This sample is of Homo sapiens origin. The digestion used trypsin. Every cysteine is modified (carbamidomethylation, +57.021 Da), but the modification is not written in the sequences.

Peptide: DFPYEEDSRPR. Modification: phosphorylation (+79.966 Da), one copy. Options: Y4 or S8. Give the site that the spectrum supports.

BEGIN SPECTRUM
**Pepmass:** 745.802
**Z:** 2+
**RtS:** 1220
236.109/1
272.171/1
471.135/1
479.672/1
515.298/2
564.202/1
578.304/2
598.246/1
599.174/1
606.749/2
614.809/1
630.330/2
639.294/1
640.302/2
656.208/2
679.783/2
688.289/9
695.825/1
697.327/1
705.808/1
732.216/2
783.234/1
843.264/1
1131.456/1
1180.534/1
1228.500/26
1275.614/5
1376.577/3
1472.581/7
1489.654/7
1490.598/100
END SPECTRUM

The site is Y4, that is, DFPY[+79.9663]EEDSRPR. The ions y4 at 515.298, y5 at 630.330 and b5 at 732.216 fit Y4 and not S8.

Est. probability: 0.98
Assigned peaks:
mz,ion
272.171,y2
515.298,y4
630.330,y5
1131.456,y8
1228.500,y9
688.289,y10^2
732.216,b5
679.783,y10-NH3^2
843.264,b6-H2O
1490.598,precursor
599.174,internal-PY[+79.9663]EE